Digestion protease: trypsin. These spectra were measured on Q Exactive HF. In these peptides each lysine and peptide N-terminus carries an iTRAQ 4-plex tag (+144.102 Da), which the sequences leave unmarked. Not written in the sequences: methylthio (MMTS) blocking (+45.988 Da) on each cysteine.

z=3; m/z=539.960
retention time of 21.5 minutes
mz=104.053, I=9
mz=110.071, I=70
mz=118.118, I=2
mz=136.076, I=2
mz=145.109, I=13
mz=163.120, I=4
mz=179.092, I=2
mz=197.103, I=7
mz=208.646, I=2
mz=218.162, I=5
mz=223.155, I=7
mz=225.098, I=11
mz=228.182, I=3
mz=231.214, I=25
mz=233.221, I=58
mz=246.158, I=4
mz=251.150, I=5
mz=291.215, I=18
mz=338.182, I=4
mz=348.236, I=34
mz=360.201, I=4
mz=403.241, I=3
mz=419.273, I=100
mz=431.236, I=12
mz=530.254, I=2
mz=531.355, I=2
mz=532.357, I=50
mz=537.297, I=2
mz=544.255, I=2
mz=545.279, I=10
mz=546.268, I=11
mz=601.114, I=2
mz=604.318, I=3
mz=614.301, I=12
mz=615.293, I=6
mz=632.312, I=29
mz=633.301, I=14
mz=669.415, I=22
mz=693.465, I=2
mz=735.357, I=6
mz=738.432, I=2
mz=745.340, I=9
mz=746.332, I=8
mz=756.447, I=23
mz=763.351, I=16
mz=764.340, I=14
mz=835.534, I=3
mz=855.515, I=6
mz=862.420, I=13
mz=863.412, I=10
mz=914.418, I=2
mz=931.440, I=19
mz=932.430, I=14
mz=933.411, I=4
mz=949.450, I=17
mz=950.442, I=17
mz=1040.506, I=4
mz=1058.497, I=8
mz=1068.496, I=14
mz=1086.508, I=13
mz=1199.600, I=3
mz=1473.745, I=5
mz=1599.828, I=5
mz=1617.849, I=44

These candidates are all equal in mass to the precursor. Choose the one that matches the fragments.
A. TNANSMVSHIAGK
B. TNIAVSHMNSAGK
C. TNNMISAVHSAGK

Candidate A. b and y ions with a match: 18 for A, 6 for B and 6 for C.

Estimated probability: 99%
Assigned peaks: 104.053 is Imm-M | 110.071 is Imm-H | 145.109 is tag ion | 197.103 is SH-CO internal | 218.162 is a(1) | 223.155 is HI-CO internal | 225.098 is SH internal | 246.158 is b(1) | 251.150 is HI internal | 291.215 is y(1) | 338.182 is SHI internal | 348.236 is y(2) | 360.201 is b(2) | 403.241 is a(3) | 419.273 is y(3) | 431.236 is b(3) | 532.357 is y(4) | 537.297 is y(9)++ | 545.279 is b(4) | 604.318 is a(5) | 614.301 is b(5)-H2O | 632.312 is b(5) | 669.415 is y(5) | 735.357 is a(6) | 738.432 is y(6)-H2O | 745.340 is b(6)-H2O | 756.447 is y(6) | 763.351 is b(6) | 855.515 is y(7) | 862.420 is b(7) | 931.440 is b(8)-H2O | 932.430 is b(8)-NH3 | 949.450 is b(8) | 1068.496 is b(9)-H2O | 1086.508 is b(9) | 1199.600 is b(10)